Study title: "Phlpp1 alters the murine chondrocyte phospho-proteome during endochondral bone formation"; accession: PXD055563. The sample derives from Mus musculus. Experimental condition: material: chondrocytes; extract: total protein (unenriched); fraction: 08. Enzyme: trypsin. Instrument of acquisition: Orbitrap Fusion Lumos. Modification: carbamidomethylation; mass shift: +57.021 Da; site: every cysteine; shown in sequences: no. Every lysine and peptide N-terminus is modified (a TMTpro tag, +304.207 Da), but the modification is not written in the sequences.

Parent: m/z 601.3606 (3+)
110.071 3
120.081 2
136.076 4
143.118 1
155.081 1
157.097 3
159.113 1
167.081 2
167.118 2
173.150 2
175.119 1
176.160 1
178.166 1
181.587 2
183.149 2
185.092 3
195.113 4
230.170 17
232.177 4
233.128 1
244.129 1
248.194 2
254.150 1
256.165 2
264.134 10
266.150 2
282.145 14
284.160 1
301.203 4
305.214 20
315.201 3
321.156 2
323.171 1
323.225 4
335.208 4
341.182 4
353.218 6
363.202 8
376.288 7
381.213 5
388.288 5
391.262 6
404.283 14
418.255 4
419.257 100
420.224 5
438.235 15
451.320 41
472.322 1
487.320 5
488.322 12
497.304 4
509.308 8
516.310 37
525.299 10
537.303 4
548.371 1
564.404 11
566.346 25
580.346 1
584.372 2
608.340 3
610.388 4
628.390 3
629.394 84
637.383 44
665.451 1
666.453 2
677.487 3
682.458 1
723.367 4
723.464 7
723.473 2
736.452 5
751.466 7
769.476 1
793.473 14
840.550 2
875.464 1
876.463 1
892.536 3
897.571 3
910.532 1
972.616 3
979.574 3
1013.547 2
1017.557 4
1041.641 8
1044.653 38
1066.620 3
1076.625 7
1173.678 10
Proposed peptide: NPLPPSVGVADK
Estimated probability: 99%
Mods: only the fixed ones; Formula: C69[13C]14H138N16[15N]4O23; Monoisotopic mass: 1801.0595 Da; Bonds covered: 11 of 11; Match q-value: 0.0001; Protein's organism: Mus musculus; Precursor neutral mass: 1801.060 Da; Residues the ladder does not order: none
Explained peaks: 157.10 VG internal; 167.08 PS-H2O internal; 167.12 PP-CO internal; 185.09 PS internal; 195.11 PP internal; 244.13 SVG internal; 256.17 VGV internal; 264.13 PPS-H2O internal; 266.15 PSV-H2O internal; 282.15 PPS internal; 284.16 PSV internal; 305.21 intact tag; 341.18 PSVG internal; 381.21 PPSV internal; 391.26 a1; 419.26 b1; 438.24 PPSVG internal; 451.32 y1; 516.31 b2; 537.30 PPSVGV internal; 566.35 y2; 629.39 b3; 637.38 y3; 736.45 y4; 793.47 y5; 892.54 y6; 910.53 b6; 979.57 y7; 1066.62 b8; 1076.63 y8; 1173.68 y9